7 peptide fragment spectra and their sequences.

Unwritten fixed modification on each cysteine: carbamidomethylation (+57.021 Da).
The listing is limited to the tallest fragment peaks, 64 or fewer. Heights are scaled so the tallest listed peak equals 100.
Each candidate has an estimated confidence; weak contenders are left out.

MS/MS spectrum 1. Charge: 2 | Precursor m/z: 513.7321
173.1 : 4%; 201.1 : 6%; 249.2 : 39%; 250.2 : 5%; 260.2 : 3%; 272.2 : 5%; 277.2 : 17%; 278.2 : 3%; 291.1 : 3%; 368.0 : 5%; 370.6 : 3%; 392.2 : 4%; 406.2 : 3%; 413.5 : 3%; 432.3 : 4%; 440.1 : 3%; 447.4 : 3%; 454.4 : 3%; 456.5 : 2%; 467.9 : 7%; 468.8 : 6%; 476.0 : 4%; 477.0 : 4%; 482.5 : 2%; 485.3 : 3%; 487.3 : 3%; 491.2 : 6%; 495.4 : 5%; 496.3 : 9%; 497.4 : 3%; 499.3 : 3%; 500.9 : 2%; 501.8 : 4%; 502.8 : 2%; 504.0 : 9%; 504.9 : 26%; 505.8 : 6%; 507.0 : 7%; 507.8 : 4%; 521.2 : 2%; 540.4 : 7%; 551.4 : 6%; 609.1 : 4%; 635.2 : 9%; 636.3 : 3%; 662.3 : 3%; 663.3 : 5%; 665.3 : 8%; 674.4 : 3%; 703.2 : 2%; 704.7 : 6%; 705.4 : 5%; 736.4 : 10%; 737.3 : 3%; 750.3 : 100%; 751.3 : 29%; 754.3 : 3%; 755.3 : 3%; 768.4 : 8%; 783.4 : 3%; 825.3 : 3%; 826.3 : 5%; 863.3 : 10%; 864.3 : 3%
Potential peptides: {"YLDNDCVK": "firm"}
Fragment matches: a2 at 249.2, b2 at 277.2, b3 at 392.2, y3 at 406.2, precursor-18(2+) at 504.9, y4 at 521.2, y5 at 635.2, y5+i at 636.3, y6 at 750.3, y6+i at 751.3, y7 at 863.3, y7+i at 864.3

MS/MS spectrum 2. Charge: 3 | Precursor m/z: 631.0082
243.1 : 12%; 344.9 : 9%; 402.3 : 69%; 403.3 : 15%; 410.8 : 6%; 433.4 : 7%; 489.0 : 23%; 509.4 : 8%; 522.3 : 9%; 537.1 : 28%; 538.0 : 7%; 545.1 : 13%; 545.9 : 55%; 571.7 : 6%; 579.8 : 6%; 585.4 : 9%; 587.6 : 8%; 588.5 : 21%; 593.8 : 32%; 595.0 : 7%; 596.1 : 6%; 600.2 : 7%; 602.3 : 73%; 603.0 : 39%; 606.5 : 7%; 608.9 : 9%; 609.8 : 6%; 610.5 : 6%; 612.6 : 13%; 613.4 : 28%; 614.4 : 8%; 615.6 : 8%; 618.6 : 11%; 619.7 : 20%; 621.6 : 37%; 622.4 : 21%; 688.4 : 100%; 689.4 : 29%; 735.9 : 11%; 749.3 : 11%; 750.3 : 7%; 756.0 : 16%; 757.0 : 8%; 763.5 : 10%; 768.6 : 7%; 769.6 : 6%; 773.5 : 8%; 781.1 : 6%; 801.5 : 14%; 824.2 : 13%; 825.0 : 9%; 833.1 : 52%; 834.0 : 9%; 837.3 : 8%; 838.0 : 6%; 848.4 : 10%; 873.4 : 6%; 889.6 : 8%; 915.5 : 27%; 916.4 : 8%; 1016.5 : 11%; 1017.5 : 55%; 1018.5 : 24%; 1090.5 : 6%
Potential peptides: {"ILEAHANVQNLPLMEAK": "firm"}
Fragment matches: y6(2+) at 344.9, b9(2+) at 489.0, y9(2+) at 522.3, b10(2+) at 545.9, y10(2+) at 571.7, b11(2+) at 602.3, y6 at 688.4, y6+i at 689.4, b7 at 749.3, y14(2+) at 768.6, y7 at 801.5, y15-18(2+) at 824.2, y15(2+) at 833.1, b8 at 848.4, y16(2+) at 889.6, y8 at 915.5, y8+i at 916.4, b10 at 1090.5

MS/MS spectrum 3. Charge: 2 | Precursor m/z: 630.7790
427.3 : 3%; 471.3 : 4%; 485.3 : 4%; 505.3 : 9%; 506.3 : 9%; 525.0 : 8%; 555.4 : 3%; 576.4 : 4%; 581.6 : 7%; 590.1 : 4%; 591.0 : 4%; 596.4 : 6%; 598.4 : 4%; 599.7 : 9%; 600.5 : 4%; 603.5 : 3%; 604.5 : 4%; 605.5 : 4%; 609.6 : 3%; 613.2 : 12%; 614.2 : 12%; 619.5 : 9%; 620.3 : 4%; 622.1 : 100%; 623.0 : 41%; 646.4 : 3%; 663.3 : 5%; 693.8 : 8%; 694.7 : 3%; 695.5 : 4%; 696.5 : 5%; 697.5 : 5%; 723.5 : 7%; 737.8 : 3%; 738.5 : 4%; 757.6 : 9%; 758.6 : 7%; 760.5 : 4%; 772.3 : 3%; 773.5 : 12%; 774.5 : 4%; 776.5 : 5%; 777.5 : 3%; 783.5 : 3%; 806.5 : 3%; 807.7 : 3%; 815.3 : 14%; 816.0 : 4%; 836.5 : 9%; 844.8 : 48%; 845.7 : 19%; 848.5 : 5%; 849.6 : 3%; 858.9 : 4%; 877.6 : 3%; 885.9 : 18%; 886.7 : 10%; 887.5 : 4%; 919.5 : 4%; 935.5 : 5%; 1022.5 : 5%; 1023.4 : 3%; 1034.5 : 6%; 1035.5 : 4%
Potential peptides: {"HTMDLPQMCK": "good"}
Fragment matches: precursor-18(2+) at 622.1, y5 at 663.3, y6 at 776.5, y6+i at 777.5, y8 at 1022.5, y8+i at 1023.4

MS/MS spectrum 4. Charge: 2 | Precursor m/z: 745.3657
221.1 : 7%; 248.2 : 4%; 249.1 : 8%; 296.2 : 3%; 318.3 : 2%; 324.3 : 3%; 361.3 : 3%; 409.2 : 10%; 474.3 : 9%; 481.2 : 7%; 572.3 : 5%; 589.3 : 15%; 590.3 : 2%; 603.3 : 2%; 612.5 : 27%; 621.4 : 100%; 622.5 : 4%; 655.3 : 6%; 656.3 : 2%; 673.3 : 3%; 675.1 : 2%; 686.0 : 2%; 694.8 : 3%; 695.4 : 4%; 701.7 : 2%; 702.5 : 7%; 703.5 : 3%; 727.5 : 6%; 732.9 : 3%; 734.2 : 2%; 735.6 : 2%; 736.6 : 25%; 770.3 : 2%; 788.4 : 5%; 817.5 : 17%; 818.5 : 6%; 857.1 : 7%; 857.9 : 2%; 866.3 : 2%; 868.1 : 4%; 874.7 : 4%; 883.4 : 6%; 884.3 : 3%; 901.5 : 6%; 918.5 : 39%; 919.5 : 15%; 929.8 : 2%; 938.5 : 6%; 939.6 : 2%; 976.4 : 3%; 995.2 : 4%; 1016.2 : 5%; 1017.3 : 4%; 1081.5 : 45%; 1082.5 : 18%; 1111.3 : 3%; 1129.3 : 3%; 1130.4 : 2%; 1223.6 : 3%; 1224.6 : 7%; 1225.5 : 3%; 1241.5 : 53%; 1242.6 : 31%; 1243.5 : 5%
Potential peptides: {"TFCYTDLDLITK": "firm"}
Fragment matches: a2 at 221.1, y2 at 248.2, b2 at 249.1, y3 at 361.3, b3 at 409.2, y4 at 474.3, b4 at 572.3, y5 at 589.3, y5+i at 590.3, y10-18(2+) at 612.5, y10(2+) at 621.4, b5-18 at 655.3, b5-18+i at 656.3, b5 at 673.3, y6 at 702.5, y6+i at 703.5, precursor-18(2+) at 736.6, b6-18 at 770.3, b6 at 788.4, y7 at 817.5, y7+i at 818.5, b7-18 at 883.4, b7-18+i at 884.3, y8 at 918.5, y8+i at 919.5, y9 at 1081.5, y9+i at 1082.5, b9 at 1129.3, b9+i at 1130.4, y10-18 at 1223.6, y10 at 1241.5

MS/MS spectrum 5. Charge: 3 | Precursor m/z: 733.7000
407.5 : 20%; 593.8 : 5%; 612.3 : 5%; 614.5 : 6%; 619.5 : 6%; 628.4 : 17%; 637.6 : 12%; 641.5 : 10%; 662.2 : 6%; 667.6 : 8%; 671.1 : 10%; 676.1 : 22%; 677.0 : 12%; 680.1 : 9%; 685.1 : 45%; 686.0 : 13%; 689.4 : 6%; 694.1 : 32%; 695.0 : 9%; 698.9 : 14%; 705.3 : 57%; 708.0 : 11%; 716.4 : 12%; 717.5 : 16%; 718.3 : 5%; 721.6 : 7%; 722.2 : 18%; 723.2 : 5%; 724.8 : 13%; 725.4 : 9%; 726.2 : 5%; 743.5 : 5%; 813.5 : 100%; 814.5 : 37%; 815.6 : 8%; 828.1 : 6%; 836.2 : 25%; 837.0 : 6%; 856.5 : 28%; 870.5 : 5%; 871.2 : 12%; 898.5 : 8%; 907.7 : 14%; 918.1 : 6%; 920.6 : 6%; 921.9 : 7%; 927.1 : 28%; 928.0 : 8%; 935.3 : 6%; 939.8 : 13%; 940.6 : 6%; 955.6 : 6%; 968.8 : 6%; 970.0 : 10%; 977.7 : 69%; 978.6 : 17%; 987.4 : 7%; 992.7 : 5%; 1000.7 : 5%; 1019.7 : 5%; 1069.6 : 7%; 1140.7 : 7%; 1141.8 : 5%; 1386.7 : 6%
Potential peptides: {"NMTLNGHVGFDSLPDQLVNK": "good"}
Fragment matches: y7(2+) at 407.5, b11(2+) at 593.8, b12-18(2+) at 628.4, b12(2+) at 637.6, b13(2+) at 694.1, y6 at 716.4, y7 at 813.5, y7+i at 814.5, y16(2+) at 870.5, y17-18(2+) at 918.1, b17(2+) at 920.6, y17(2+) at 927.1, b18(2+) at 970.0, y18(2+) at 977.7, b13 at 1386.7

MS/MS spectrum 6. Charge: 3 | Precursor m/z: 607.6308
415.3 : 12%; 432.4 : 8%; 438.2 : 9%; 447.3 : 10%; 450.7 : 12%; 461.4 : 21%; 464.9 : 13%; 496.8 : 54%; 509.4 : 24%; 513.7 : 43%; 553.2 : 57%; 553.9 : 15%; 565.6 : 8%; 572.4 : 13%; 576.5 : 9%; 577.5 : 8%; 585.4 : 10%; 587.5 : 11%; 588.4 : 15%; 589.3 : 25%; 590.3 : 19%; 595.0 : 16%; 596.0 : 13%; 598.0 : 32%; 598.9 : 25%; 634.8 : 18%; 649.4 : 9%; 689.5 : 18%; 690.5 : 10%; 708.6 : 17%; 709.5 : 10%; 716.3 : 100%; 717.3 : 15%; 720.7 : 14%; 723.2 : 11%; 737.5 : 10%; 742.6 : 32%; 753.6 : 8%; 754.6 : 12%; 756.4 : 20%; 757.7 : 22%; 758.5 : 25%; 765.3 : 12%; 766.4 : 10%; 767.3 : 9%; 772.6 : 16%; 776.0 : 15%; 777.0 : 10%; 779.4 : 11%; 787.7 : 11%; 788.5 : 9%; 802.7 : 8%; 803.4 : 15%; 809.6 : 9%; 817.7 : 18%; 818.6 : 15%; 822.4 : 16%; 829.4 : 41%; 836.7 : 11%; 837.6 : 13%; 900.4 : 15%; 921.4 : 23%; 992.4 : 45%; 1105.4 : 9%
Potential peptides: {"VFLM[Oxidation]GEEVALYDGAYK": "good"}
Fragment matches: y4 at 438.2, y8(2+) at 450.7, b8(2+) at 461.4, b9(2+) at 496.8, y5 at 553.2, b11(2+) at 634.8, y6 at 716.3, y6+i at 717.3, b14(2+) at 756.4, b7 at 822.4, y7 at 829.4, y8 at 900.4, b8 at 921.4, b9 at 992.4

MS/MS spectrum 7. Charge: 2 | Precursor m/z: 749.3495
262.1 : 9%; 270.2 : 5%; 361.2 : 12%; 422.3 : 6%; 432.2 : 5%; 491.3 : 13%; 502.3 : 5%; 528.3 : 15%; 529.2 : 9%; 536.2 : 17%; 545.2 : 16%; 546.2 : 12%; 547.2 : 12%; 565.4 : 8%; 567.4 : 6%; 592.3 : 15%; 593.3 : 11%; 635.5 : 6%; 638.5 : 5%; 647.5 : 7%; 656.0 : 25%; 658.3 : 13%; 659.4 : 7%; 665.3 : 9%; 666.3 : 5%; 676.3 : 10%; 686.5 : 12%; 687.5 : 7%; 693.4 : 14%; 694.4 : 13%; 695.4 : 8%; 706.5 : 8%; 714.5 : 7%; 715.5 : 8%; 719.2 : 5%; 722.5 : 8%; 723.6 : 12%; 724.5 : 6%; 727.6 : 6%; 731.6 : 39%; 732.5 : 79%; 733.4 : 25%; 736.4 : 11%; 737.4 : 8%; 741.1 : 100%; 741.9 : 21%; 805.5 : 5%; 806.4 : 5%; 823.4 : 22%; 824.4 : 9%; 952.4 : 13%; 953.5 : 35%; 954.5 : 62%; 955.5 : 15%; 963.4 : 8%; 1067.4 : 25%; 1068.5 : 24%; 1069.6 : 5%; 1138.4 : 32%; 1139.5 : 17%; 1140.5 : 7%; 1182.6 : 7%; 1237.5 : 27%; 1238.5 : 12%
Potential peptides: {"STQNNPYTTNTTR": "good"}
Fragment matches: y4 at 491.3, b5-17 at 528.3, b5 at 545.2, y5 at 592.3, y6 at 693.4, b7 at 805.5, y8 at 953.5

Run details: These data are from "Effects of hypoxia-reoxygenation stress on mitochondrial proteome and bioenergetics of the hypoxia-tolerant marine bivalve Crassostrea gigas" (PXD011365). Sample species: Magallana gigas. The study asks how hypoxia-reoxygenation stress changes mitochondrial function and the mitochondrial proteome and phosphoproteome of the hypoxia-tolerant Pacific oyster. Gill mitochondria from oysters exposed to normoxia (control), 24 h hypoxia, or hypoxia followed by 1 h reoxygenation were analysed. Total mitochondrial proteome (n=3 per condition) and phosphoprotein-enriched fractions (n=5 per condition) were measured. Peptides were generated by digestion with trypsin. Fragment masses are of low resolution, good to about 0.5 m/z.